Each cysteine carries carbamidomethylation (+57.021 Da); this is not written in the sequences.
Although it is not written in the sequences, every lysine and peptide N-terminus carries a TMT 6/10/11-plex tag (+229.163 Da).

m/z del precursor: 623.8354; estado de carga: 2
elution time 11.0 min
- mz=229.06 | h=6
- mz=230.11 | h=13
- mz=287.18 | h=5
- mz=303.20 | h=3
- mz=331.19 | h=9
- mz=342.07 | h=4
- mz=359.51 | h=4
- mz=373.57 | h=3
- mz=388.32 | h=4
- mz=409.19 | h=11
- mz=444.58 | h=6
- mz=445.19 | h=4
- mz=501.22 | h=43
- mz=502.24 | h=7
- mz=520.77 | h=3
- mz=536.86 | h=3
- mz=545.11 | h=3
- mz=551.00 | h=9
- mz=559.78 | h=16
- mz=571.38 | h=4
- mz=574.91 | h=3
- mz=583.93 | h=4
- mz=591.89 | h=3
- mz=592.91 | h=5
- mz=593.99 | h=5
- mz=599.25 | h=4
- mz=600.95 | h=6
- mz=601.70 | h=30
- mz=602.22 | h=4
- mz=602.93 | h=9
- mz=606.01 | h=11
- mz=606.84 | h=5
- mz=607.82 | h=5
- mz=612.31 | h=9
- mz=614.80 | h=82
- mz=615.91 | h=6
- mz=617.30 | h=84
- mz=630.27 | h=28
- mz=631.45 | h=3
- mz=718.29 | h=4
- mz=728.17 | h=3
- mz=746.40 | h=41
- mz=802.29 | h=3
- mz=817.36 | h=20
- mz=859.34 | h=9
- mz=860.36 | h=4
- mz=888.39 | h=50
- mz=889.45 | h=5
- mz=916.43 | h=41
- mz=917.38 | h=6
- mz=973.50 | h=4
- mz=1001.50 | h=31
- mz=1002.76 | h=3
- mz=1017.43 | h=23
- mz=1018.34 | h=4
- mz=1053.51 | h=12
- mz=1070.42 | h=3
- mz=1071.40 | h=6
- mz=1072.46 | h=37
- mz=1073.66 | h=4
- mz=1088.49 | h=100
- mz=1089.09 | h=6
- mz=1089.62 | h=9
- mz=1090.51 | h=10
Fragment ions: [(501.22, "y5"), (630.27, "y6 +E"), (802.29, "y8 +GD"), (859.34, "y9 +G"), (916.43, "y10 +G"), (331.19, "b1 +T"), (388.32, "b2 +G"), (445.19, "b3 +G"), (502.24, "b4 +G"), (617.30, "b5 +D"), (746.40, "b6 +E"), (817.36, "b7 +A"), (888.39, "b8 +A"), (1001.50, "b9 +L"), (1072.46, "b10 +A"), (229.06, "y2-NH3"), (612.31, "y6-H2O"), (599.25, "b5-H2O"), (303.20, "a1"), (718.29, "a6"), (973.50, "a9"), (614.80, "precursor-H2O^2"), (631.45, "y6+i"), (889.45, "b8+i"), (917.38, "y10+i"), (1073.66, "b10+i")]
Proposed sequence: TGGGDEAALAR (0.99)
Monoisotopic mass: 1245.6516 Da
Explained intensity: 60%
Bond coverage: 10 of 10
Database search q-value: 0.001
Protein match: Fumarate hydratase class I, aerobic (fumA, Q8X4P8)
Stretches of unproven order: none

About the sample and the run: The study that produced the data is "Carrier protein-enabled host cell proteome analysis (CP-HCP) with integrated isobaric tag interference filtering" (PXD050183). Sample organism: Escherichia coli. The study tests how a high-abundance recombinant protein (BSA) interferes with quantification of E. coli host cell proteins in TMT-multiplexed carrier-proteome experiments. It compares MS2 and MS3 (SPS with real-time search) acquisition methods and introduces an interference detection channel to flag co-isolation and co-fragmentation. Experimental condition: strain: DH5-alpha; material: cell lysate digest; medium: LB broth. Enzyme used for proteolysis: trypsin. The instrument in this experiment was Orbitrap Fusion; ions were fragmented by CID. Fragment m/z values are accurate only to about 0.5.